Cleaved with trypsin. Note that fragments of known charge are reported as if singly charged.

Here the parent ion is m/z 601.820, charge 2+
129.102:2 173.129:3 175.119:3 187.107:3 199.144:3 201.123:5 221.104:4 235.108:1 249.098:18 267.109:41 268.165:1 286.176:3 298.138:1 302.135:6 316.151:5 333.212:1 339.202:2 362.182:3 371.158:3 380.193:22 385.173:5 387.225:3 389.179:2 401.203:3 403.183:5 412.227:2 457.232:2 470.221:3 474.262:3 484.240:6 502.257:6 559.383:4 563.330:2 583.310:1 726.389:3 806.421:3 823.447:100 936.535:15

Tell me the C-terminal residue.
The residue is arginine (R).

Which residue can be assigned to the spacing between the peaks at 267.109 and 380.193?
Peak-to-peak difference 113.084; matches leucine or isoleucine (L/I), residue mass 113.084.

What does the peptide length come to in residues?
10 residues.

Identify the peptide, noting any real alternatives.
- EHIPYGAIFR (confident)

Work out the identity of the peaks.
175.12: y1 +R, 563.33: y5, 726.39: y6 +Y, 823.45: y7 +P, 412.23: y7++, 936.54: y8 +I, 267.11: b2 +EH, 380.19: b3 +I, 806.42: y7-NH3, 249.10: b2-H2O, 362.18: b3-H2O

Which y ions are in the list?
y1, y5, y6, y7 and y8.

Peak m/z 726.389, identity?
The peak at m/z 726.389 belongs to y6, i.e. the last 6 residues (YGAIFR), charge 1+.

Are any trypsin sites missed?
It has none.